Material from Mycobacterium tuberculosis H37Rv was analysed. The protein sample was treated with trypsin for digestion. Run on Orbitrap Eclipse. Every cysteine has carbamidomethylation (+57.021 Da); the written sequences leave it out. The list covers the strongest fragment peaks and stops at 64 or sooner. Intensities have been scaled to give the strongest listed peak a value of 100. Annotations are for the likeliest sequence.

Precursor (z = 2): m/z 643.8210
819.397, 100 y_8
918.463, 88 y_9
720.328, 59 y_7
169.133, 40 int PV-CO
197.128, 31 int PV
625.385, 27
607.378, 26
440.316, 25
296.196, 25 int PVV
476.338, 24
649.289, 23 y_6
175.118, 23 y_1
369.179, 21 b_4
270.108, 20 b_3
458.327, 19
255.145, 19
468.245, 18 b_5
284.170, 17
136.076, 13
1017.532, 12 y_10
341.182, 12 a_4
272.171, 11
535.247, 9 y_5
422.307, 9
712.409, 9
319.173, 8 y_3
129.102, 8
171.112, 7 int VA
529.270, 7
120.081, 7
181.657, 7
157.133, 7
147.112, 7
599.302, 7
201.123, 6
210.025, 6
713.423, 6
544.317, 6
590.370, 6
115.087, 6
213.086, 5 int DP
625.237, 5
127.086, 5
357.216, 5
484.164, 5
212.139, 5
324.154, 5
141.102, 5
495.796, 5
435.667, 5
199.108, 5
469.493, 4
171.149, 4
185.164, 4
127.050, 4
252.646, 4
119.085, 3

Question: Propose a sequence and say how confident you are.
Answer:
1. GDPVVVANSEGSR - 99%

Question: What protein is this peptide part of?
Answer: Chaperone protein DnaK (dnaK, P9WMJ9), residues 22 to 34.